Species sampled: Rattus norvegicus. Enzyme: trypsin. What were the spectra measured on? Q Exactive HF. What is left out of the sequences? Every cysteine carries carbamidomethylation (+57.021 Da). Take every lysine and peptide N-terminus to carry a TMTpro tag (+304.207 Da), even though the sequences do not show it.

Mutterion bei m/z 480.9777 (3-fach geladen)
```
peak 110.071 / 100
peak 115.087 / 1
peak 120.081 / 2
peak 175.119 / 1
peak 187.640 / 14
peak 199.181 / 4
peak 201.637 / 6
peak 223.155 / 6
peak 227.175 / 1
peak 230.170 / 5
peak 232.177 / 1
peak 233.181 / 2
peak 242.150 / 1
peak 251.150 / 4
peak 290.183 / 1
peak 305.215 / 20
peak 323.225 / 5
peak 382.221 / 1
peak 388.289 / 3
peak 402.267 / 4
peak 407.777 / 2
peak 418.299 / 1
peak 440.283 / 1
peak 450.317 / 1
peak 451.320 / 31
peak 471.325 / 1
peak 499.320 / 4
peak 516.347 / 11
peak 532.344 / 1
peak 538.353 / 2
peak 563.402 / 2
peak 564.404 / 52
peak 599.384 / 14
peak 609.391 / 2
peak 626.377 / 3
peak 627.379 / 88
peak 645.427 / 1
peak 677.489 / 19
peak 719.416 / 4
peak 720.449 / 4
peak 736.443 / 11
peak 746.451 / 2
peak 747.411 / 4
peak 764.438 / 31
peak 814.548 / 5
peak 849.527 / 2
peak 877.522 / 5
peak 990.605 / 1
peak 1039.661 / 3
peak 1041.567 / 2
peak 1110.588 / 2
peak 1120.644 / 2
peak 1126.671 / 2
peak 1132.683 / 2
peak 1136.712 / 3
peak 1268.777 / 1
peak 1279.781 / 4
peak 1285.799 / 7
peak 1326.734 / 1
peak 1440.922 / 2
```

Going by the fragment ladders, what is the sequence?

The precursor has m/z 480.9777 and charge 3+, which gives a neutral mass of 1439.911 Da.

y ladder from the C-terminus, baseline water + proton = 19.018:
y1 451.320: +432.302 = K(+304.21)
y2 564.404: +113.084 = L/I
y3 677.489: +113.085 = L/I
y4 814.548: +137.059 = H
y6 1039.661: +225.113 = a gap consistent with P + Q
Whole peptide (MH+) minus the last y ion: 401.26 = P with the terminal +304.21

b ladder as read from the N-terminus, with a proton (1.007) as the base:
b1 402.267: +401.260 = P with the terminal +304.21
b2 499.320: +97.053 = P
b3 627.379: +128.059 = Q
b4 764.438: +137.059 = H
b5 877.522: +113.084 = L/I
b6 990.605: +113.083 = L/I
Step from the final b ion to the whole peptide (MH+ - H2O): 432.30 = K(+304.21)

The peptide matched here is PPQHIIK; its mass is calculated as 1439.911 Da. Caveat: nothing in these steps tells L from I.

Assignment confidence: very strong
Identified fragments:
110.071: imm(H)
199.181: int. II-CO
223.155: int. HI-CO
227.175: int. II
251.150: int. HI
305.215: tag ion
402.267: b1+
407.777: y4++
451.320: y1+
471.325: a2+
499.320: b2+
564.404: y2+
599.384: a3+
627.379: b3+
677.489: y3+
736.443: a4+
747.411: b4-NH3+
764.438: b4+
814.548: y4+
849.527: a5+
877.522: b5+
990.605: b6+
1039.661: y6+
1440.922: precursor+